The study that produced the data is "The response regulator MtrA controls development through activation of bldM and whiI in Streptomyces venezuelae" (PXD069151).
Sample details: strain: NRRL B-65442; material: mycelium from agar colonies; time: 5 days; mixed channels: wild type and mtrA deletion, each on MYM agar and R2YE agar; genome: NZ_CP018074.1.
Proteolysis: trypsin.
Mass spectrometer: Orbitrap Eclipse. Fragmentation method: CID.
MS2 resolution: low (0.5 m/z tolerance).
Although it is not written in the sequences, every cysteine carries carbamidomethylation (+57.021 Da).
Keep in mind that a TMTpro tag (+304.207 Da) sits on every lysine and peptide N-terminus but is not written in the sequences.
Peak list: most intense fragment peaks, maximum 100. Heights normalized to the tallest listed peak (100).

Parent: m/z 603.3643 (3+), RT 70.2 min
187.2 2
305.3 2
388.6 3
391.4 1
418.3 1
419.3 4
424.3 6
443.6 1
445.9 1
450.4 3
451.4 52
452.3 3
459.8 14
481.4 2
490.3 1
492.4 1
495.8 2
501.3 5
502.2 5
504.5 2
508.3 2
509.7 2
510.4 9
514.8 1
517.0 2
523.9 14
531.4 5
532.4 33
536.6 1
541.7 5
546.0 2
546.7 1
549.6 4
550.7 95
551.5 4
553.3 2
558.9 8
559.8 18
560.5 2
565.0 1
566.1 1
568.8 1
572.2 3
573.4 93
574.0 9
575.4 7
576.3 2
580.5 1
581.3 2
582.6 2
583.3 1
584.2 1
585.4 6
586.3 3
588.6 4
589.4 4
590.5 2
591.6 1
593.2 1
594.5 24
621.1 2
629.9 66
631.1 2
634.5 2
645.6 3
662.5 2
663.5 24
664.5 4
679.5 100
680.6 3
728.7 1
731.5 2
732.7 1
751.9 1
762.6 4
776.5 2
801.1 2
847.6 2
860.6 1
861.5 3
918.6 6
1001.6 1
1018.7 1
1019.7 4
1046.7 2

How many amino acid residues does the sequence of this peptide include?
Peptide length = 12 residues.

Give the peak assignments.
y1	451.4
y2	550.7
y3	663.5
y4	762.6
y7²⁺	517.0
b6	847.6
b6²⁺	424.3
b7	918.6
b7²⁺	459.8
b8²⁺	523.9
b9²⁺	573.4
b10²⁺	629.9
b11²⁺	679.5
y2-H2O	532.4
y1+i	452.3
y2+i	551.5
y3+i	664.5

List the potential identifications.
EGEGVAAQVLVK, 99%

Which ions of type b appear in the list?
b6, b7, b8, b9, b10 and b11.

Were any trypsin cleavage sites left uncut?
No.

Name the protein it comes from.
NDP-hexose 4-ketoreductase (DEJ49_20595, A0A5P2CJW6), residues 115 to 126; the same sequence is also encoded elsewhere (other genes: 4).

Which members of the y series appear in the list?
y1, y2, y3, y4 and y7.